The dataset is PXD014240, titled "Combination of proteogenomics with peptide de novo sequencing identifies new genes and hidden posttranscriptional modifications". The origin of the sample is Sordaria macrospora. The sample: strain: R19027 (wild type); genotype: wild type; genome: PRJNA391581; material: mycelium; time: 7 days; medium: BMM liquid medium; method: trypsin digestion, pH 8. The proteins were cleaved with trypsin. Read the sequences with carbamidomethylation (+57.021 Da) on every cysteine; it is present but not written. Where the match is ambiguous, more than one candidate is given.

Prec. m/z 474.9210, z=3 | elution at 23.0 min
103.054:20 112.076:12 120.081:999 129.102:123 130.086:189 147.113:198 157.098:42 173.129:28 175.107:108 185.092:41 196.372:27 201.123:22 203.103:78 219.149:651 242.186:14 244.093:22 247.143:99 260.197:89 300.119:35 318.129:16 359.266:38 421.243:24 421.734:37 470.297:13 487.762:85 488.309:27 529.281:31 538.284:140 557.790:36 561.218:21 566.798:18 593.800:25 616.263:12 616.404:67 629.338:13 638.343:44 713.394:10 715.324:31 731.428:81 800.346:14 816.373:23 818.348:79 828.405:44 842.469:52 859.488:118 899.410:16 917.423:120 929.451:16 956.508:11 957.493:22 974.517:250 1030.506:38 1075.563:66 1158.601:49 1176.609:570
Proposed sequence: FVTTDQDKEVLK
Assignment confidence: 99%
Lower-ranked matches: none in contention
Molecular formula: C63H103N15O22
Precursor mass error: +0.7 ppm
Matched intensity: 88%
Protein's organism: Sordaria macrospora
Neutral mass: 1421.741 Da
Specificity: one end was not made by the enzyme
Order not shown by the fragments: none
Assigned peaks: {"120.081": "imm. F", "129.102": "y1-H2O", "130.086": "y1-NH3", "147.113": "y1", "173.129": "internal-VT-CO", "175.107": "internal-TT-CO", "185.092": "internal-TT-H2O", "201.123": "internal-VT", "203.103": "internal-TT", "219.149": "a2", "242.186": "y2-H2O", "244.093": "internal-DQ", "247.143": "b2", "260.197": "y2", "300.119": "internal-TTD-H2O", "318.129": "internal-TTD", "359.266": "y3", "421.243": "y7-H2O^2", "421.734": "y7-NH3^2", "470.297": "y4-H2O", "487.762": "y8^2", "488.309": "y4", "529.281": "y9-H2O^2", "538.284": "y9^2", "616.404": "y5", "629.338": "y11-H2O^2", "638.343": "y11^2", "731.428": "y6", "842.469": "y7-NH3", "859.488": "y7", "956.508": "y8-H2O", "957.493": "y8-NH3", "974.517": "y8", "1075.563": "y9", "1158.601": "y10-H2O", "1176.609": "y10"}